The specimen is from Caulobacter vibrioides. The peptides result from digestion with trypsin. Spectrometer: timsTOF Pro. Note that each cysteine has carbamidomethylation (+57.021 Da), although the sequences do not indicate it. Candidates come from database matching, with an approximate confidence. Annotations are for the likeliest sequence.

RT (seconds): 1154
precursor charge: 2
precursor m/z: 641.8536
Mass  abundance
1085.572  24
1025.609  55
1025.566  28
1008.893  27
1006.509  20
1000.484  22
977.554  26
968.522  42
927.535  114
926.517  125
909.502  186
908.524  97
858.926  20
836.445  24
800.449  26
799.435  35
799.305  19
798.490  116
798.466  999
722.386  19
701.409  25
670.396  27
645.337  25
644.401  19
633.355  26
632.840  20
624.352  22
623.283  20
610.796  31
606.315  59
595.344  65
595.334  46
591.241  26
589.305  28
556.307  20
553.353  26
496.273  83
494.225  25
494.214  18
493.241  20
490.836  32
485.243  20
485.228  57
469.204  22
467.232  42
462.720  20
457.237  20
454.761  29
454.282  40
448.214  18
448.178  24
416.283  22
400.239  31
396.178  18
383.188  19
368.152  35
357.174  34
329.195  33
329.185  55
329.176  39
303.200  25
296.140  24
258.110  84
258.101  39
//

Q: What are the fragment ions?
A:
| m/z | ion |
|---|---|
| 303.200 | y3 +VGK |
| 416.283 | y4 +L |
| 644.401 | y6 +DI |
| 701.409 | y7 +G |
| 798.466 | y8 +P |
| 926.517 | y9 +Q |
| 1025.609 | y10 +V |
| 258.110 | b3 +GAE |
| 357.174 | b4 +V |
| 485.243 | b5 +Q |
| 908.524 | y9-H2O |
| 909.502 | y9-NH3 |
| 454.761 | y9-H2O 2+ |
| 467.232 | b5-H2O |
| 329.176 | a4 |
| 457.237 | a5 |
| 632.840 | parent-H2O 2+ |
| 383.188 | internal PGDI |
| 496.273 | internal PGDIL |
| 595.344 | internal PGDILV |

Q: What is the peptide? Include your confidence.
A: GAEVQPGDILVGK
ID confidence: 0.99

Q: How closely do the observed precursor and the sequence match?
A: Referenced to the computed m/z of 641.8537, the error is -0.2 ppm.

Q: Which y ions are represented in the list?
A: y3, y4, y6, y7, y8, y9 and y10.